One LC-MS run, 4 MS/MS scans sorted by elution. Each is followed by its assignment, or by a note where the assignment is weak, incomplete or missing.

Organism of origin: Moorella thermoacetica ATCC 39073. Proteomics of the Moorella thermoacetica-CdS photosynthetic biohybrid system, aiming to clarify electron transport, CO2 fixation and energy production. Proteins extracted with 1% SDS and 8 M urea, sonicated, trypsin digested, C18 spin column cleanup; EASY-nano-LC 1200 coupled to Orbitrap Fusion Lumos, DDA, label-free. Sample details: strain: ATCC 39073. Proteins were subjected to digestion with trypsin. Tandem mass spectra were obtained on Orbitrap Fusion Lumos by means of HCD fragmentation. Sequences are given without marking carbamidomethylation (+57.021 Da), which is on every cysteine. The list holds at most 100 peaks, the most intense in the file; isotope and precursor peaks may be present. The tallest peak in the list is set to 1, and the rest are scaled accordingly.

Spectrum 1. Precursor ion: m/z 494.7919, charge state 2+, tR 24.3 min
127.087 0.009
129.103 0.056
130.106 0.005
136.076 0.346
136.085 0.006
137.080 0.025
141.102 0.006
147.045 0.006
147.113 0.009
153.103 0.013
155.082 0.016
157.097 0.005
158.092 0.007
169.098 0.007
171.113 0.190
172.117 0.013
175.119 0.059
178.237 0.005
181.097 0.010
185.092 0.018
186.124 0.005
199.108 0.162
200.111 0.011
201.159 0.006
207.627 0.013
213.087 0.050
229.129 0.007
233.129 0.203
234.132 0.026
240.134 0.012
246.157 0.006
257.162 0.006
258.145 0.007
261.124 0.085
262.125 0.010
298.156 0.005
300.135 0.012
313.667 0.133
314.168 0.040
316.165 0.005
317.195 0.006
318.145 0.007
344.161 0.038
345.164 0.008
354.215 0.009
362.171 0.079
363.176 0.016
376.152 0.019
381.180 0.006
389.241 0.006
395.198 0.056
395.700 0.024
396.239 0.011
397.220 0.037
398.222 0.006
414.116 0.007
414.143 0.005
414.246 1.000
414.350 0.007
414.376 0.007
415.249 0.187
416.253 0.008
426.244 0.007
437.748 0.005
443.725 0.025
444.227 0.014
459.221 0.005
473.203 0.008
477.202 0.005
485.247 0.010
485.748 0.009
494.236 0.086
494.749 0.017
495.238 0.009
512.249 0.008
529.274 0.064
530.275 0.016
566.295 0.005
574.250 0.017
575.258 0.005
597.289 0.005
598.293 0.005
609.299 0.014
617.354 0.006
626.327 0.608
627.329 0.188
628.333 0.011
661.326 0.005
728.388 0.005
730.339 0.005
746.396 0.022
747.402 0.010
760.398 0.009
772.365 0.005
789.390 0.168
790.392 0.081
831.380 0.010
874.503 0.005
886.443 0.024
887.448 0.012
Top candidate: LKELDLEK at M+1 - 0.55
Marked peaks: 147.113: y1, 389.241: y3, 617.354: y5, 746.396: y6, 874.503: y7, 437.748: y7^2, 129.103: y1-18, 258.145: y2-18, 728.388: y6-18, 130.106: y1-18 13C, 747.402: y6 13C

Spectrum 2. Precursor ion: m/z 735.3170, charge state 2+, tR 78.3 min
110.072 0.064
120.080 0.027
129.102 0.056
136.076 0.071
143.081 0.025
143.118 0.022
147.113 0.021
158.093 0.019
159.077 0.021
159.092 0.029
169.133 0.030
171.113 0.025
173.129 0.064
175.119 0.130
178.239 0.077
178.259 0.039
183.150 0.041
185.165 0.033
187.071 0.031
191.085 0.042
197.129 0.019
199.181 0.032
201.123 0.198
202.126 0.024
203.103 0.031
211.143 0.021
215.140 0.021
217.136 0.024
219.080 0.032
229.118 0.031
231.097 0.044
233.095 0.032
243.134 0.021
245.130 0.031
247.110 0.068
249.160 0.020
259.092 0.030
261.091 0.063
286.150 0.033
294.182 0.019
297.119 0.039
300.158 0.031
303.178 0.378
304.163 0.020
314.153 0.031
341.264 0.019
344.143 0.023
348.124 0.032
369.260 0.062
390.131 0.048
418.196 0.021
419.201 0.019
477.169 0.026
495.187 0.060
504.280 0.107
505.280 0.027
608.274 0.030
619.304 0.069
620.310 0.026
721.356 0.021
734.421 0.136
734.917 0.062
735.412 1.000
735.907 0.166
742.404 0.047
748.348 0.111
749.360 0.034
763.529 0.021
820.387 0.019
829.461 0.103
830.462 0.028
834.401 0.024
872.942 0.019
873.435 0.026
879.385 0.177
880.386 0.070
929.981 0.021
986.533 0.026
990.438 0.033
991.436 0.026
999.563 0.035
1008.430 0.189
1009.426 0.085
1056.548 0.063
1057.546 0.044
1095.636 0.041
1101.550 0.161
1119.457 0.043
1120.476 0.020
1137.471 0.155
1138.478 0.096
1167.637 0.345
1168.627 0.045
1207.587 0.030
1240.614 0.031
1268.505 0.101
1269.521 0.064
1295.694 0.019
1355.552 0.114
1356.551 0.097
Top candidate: ISMEEMEDSIER at M+1 - 0.99
Intensity explained: 31%
Backbone bonds with an ion: 10 of 11
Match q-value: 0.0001
Marked peaks: 175.119: y1, 304.163: y2, 504.280: y4, 619.304: y5, 748.348: y6, 879.385: y7, 1008.430: y8, 1137.471: y9, 1268.505: y10, 1355.552: y11, 201.123: b2, 158.093: y1-17, 286.150: y2-18, 1119.457: y9-18, 314.153: b3-18, 173.129: a2, 348.124: internal-SME, 390.131: internal-MEE, 477.169: internal-SMEE, 202.126: b2 13C, 505.280: y4 13C, 620.310: y5 13C, 880.386: y7 13C, 1009.426: y8 13C, 1138.478: y9 13C, 1356.551: y11 13C

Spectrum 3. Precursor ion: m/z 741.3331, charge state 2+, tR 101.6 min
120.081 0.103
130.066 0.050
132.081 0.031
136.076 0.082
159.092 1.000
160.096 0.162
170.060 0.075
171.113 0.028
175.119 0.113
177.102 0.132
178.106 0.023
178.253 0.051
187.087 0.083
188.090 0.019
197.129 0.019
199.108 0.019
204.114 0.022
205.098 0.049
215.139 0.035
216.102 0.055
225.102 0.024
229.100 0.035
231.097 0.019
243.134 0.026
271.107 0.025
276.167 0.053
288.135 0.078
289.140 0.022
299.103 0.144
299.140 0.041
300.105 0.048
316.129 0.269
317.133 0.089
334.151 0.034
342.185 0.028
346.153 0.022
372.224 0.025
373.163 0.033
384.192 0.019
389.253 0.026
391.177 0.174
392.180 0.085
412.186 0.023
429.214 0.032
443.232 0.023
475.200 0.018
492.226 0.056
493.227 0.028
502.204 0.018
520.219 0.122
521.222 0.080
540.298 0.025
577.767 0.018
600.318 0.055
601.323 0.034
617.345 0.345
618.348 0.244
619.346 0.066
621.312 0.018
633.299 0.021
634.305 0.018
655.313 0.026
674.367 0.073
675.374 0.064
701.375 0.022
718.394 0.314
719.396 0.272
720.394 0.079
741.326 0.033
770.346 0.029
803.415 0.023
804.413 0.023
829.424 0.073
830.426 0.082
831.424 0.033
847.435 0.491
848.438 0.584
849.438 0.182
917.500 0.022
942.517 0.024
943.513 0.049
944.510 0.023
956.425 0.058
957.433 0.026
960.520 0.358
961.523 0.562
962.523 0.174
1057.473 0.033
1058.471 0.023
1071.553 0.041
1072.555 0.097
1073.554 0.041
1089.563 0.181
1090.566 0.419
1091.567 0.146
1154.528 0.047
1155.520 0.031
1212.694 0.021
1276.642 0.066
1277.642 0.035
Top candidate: YYPTWDDAFFR at M+1 - 0.85
Intensity explained: 19%
Backbone bonds with an ion: 7 of 10
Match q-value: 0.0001
Marked peaks: 175.119: y1, 540.298: y4, 655.313: y5, 770.346: y6, 956.425: y7, 1057.473: y8, 1154.528: y9, 577.767: y9^2, 299.140: a2, 120.081: F immonium, 136.076: Y immonium, 159.092: W immonium, 160.096: W immonium 13C, 957.433: y7 13C, 1058.471: y8 13C

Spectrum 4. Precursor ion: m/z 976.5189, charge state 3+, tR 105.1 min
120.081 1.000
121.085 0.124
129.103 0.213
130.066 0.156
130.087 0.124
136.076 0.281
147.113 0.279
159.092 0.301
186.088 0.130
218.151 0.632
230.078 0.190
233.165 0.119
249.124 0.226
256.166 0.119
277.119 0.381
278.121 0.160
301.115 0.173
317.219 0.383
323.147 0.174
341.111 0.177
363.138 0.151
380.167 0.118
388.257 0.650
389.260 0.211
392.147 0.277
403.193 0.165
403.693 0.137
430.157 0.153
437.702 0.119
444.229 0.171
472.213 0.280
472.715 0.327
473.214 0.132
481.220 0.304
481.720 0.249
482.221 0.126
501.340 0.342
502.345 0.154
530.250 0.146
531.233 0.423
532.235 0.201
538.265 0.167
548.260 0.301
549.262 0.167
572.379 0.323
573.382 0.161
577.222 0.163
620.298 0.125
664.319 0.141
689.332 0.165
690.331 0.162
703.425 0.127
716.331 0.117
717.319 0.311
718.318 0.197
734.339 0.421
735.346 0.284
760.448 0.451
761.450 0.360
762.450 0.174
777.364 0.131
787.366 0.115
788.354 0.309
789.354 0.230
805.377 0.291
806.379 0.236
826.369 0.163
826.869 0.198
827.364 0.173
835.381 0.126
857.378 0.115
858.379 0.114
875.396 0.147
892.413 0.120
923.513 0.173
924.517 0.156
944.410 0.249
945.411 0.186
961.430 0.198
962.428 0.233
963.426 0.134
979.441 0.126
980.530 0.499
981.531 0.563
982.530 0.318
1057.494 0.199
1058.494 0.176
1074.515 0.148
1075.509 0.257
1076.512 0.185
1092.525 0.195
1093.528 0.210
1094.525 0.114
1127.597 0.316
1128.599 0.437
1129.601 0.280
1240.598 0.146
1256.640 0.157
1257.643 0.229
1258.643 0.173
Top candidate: not identified